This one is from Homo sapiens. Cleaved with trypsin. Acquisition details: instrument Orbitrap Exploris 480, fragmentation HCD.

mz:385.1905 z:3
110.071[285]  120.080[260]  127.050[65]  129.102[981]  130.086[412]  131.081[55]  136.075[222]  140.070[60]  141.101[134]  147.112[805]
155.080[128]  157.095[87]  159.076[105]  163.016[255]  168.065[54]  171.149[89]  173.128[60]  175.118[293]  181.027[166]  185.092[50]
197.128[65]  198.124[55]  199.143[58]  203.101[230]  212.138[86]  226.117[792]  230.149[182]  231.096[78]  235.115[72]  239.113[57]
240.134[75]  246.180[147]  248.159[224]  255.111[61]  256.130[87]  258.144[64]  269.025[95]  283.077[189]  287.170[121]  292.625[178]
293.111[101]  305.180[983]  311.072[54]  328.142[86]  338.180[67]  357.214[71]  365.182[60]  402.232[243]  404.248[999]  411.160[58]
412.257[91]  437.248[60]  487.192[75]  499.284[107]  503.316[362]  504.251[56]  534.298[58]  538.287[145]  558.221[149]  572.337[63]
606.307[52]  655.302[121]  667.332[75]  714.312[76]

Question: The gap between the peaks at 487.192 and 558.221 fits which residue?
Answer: The difference is 71.029, which corresponds to alanine (A), residue mass 71.037.

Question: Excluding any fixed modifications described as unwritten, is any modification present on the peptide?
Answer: No reportable modification.

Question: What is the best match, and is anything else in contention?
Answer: {"FSHDAPPPGTK": "99%"}

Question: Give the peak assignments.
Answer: 110.071 [immonium H], 120.080 [immonium F], 129.102 [y1-H2O], 130.086 [y1-NH3], 147.112 [y1], 230.149 [y2-H2O], 248.159 [y2], 256.130 [PGT internal], 287.170 [y3-H2O], 305.180 [y3], 328.142 [b6^2], 402.232 [y4], 411.160 [SHDA internal], 487.192 [b4], 499.284 [y5], 558.221 [b5]